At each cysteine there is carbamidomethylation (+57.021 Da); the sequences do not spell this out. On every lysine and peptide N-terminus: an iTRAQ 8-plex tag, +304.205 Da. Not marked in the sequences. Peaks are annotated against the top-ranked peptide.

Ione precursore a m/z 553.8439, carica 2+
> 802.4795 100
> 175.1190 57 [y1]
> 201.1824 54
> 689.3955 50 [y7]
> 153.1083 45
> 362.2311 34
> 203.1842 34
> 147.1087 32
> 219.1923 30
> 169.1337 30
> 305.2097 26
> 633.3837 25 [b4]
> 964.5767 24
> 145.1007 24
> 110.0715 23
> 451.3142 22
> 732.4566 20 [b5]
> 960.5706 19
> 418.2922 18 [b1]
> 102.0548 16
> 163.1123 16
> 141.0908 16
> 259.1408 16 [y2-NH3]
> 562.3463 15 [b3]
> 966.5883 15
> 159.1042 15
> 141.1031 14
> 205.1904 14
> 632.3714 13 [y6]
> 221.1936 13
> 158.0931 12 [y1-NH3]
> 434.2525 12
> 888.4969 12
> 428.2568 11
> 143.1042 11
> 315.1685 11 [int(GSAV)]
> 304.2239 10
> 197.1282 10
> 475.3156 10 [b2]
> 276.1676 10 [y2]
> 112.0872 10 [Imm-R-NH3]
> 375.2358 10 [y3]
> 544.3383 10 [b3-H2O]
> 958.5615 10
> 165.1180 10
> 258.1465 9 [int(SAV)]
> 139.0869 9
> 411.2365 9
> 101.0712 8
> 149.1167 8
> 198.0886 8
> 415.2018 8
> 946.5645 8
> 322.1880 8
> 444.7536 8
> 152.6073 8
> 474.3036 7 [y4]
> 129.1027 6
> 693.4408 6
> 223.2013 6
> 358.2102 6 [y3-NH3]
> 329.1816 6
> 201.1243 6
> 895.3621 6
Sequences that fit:
#1 LGSAVVTR	firm, 99%
Modifications: only the fixed ones | Formula: C41[13C]7H87N14[15N]O14 | Monoisotopic mass: 1105.6762 Da | Intensity explained: 27% | Cleavages seen: 7 of 7 | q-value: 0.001 | Measured neutral mass: 1105.673 Da

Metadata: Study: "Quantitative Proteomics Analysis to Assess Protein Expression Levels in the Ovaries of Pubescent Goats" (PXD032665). Sample: Capra hircus. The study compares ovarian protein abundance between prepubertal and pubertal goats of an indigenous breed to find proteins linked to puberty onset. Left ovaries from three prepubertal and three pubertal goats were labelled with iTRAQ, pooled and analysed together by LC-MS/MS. Experimental condition: strain: Anhui white goat; material: ovary; itraq mix: prepubertal and pubertal ovaries. Digestion protease: trypsin. Instrument = Q Exactive HF.